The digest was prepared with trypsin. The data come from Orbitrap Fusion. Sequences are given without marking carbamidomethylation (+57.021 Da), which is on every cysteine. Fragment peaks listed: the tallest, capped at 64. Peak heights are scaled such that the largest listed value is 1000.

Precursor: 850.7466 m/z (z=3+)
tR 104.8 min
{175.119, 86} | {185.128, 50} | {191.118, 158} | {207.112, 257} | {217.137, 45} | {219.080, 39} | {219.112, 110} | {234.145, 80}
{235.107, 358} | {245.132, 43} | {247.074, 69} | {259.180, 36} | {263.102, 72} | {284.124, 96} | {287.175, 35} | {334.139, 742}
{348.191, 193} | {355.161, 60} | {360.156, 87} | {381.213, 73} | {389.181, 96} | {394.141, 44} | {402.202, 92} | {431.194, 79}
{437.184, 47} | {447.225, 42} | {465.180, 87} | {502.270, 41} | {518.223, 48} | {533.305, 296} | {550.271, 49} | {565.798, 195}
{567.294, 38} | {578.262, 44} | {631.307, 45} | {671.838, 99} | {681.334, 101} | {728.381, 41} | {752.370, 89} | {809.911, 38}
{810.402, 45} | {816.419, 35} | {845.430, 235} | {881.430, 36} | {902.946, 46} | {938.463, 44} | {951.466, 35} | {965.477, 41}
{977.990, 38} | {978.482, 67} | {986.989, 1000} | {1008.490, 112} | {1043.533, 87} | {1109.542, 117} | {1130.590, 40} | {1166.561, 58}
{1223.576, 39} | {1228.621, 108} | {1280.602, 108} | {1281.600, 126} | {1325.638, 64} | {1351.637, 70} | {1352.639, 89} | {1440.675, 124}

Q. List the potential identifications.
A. AFDMLPADAYLPDGRTPADSATVR
Confidence: 99%

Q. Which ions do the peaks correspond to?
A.
175.119  y1
533.305  y5
816.419  y8
1130.590  y11
565.798  y11++
671.838  y13++
728.381  y14++
809.911  y15++
845.430  y16++
902.946  y17++
938.463  y18++
986.989  y19++
1043.533  y20++
1166.561  y22++
219.112  b2
334.139  b3
465.180  b4
578.262  b5
631.307  y6-NH3
1325.638  y13-NH3
977.990  y19-H2O++
978.482  y19-NH3++
191.118  a2
437.184  a4
550.271  a5
217.137  internal-ML-CO
219.080  internal-DM-CO
245.132  internal-ML
247.074  internal-DM
263.102  internal-FD
284.124  internal-PAD
355.161  internal-PADA
360.156  internal-DML
394.141  internal-FDM
518.223  internal-PADAY
Likely interfering peptide: SFLAGNTGAQAGGWFSK/2 at m/z 849.91, with y2 234.145, b2 235.107, b3 348.191, y3 381.213, y4 567.294, y6 681.334, y7 752.370, y9 951.466, y10 1008.490, y11 1109.542, y12 1223.576, y13 1280.602, y14 1351.637